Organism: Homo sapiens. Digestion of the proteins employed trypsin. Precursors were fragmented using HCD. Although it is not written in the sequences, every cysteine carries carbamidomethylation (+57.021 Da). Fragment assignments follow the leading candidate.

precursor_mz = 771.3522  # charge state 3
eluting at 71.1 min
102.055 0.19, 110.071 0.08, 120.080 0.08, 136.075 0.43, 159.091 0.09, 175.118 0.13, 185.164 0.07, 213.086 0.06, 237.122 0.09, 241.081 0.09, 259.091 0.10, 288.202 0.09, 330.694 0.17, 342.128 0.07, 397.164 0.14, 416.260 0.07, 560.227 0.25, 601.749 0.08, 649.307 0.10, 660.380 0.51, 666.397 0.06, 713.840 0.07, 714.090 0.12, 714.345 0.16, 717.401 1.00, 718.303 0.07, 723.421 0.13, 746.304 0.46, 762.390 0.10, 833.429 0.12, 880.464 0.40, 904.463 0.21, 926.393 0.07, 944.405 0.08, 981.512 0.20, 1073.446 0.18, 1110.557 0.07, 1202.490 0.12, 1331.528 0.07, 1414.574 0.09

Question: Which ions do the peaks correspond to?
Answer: 175.118 y1 +R; 288.202 y2 +I; 416.260 y3 +Q; 660.380 y5 +PF; 330.694 y5++; 717.401 y6 +G; 880.464 y7 +Y; 981.512 y8 +T; 1110.557 y9 +E; 397.164 b3 +CVH; 560.227 b4 +Y; 746.304 b5 +W; 944.405 b7 +PT; 1073.446 b8 +E; 1202.490 b9 +E; 601.749 b9++; 1331.528 b10 +E; 926.393 b7-H2O; 1414.574 b11-H2O; 241.081 internal EE-H2O; 259.091 internal EE; 102.055 immonium E; 110.071 immonium H; 120.080 immonium F; 136.075 immonium Y; 159.091 immonium W

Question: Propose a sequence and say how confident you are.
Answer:
* CVHYWPTEEETYGPFQIR | 99%